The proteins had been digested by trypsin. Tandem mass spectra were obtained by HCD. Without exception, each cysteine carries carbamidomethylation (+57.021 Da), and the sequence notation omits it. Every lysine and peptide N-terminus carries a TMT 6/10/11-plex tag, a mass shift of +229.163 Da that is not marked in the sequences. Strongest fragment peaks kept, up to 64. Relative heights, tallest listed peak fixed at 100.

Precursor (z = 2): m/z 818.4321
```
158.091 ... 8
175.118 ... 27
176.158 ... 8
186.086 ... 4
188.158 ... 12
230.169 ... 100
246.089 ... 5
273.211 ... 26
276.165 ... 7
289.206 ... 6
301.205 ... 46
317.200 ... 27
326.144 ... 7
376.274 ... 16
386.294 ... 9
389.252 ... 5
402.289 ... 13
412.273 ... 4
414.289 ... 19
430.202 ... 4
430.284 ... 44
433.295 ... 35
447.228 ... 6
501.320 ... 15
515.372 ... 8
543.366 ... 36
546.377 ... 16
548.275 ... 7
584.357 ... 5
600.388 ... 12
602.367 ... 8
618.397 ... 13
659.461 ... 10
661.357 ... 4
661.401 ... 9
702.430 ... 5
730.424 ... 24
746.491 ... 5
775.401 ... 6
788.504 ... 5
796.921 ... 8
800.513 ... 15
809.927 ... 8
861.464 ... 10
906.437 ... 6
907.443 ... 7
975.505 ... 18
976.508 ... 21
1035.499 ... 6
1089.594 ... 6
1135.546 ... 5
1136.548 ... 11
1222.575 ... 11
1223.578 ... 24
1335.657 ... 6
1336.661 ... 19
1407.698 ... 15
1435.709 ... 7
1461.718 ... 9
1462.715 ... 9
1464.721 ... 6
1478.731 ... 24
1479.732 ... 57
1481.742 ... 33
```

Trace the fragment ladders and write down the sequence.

Precursor m/z 818.4321, charge 2+, neutral mass 1634.850 Da.

y series | from C-terminus | start H2O + H+ (19.018):
y1 175.118: +156.100 = R
y 447.228: +272.110 = unidentified residues
y 548.275: +101.047 = T
y 661.357: +113.082 = L/I
y 775.401: +114.044 = N
y 906.437: +131.036 = M
y 1135.546: +229.109 = a mass that would fit Q + T
y 1222.575: +87.029 = S
y 1335.657: +113.082 = L/I
Intact peptide (MH+) less the final y ion: 300.20 = A with the terminal +229.16

The b ladder begins at 1.007 (a proton) and is read from the N-terminus:
b1 301.205: +300.198 = A with the terminal +229.16
b2 414.289: +113.084 = L/I
b3 501.320: +87.031 = S
b4 602.367: +101.047 = T
b5 730.424: +128.057 = Q
b6 861.464: +131.040 = M
b7 975.505: +114.041 = N

Sequence with mass gaps: ALSTQMNLT<gap 272.110>R. Each L may be isoleucine.

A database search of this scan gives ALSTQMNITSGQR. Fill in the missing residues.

- SGQ: calculated 272.112, observed 272.110
The peptide's calculated mass is 1634.861 Da.

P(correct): 99%
Peaks accounted for:
mz,ion
230.169,whole tag
301.205,b1
175.118,y1
273.211,a1
730.424,b5
976.508,b7 iso1
414.289,b2
975.505,b7
501.320,b3
1222.575,y11
861.464,b6
386.294,a2
602.367,b4
158.091,y1-NH3
548.275,y5
907.443,y8 iso1
447.228,y4
906.437,y8
1335.657,y12
775.401,y7
584.357,b4-H2O
702.430,a5
1135.546,y10
661.357,y6
430.202,y4-NH3